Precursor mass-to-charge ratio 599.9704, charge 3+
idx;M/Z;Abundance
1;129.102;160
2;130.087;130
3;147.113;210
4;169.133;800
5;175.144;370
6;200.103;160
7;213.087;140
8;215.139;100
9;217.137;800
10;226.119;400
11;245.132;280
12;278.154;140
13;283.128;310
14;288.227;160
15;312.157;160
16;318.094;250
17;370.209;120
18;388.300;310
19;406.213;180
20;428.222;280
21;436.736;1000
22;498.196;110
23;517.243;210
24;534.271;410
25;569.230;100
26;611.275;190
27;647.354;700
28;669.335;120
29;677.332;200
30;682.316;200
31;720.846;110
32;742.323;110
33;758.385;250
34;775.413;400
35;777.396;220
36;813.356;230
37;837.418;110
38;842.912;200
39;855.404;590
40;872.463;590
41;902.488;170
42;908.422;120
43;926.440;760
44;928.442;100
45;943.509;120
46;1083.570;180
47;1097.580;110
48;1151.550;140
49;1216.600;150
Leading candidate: LMISHSADAPQIQQMK
Assignment confidence: 99%
Next best: nothing close
Modifications: none
Molecular formula: C76H128N22O24S2
Monoisotopic mass: 1796.8913 Da
Matched intensity: 67%
Cleavages seen: 14 of 15
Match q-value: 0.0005
Taxon: Mus musculus
Measured neutral mass: 1796.889 Da
Order not fixed by the main ion series: A7-D8
Fragment assignments: y1 = 147.113, y2 = 278.154, y3 = 406.213, y4 = 534.271, y5 = 647.354, y6 = 775.413, y7 = 872.463, y7 2+ = 436.736, y8 = 943.509, y11 = 1216.600, y12 2+ = 677.332, y13 2+ = 720.846, y14 2+ = 777.396, y15 2+ = 842.912, b2 = 245.132, b6 = 669.335, b8 = 855.404, b9 = 926.440, b11 = 1151.550, y1-H2O = 129.102, y1-NH3 = 130.087, y4-NH3 = 517.243, y6-NH3 = 758.385, y7-NH3 2+ = 428.222, b9-H2O = 908.422, a2 = 217.137, internal PQ = 226.119, internal QIQ = 370.209

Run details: The sample originates from Mus musculus. Conditions of this sample: material: brain. Peptides were generated by digestion with trypsin. Acquisition was done on Q Exactive.